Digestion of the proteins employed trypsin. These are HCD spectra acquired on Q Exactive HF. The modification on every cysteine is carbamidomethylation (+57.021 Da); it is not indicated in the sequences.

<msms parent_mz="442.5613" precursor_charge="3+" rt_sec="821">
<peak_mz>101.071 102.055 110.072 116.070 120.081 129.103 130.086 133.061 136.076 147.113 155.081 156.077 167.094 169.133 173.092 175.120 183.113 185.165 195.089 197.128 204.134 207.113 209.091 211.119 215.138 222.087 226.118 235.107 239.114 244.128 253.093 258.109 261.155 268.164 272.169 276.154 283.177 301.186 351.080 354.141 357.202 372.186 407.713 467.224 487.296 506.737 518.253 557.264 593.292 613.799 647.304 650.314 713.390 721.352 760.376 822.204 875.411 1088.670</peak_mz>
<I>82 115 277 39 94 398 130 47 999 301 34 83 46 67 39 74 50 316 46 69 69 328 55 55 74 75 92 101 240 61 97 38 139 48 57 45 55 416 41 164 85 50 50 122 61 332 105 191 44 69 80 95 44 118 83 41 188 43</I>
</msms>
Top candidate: VLTHDIEEQNK
Reliability: 99%
Runners-up: none found
Chemical formula: C56H92N16O21 | Precursor error: -0.2 ppm | Bond coverage: 9 of 10 | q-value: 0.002 | Residues the ladder does not order: E8-Q9
Marked peaks:
mz,ion
101.071,immonium Q
102.055,immonium E
110.072,immonium H
129.103,y1-H2O
130.086,y1-NH3
147.113,y1
185.165,a2
244.128,y2-NH3
261.155,y2
354.141,THD internal
372.186,y3-NH3
467.224,LTHD internal
506.737,y8^2+
518.253,y4
557.264,y9^2+
613.799,y10^2+
647.304,y5
760.376,y6
875.411,y7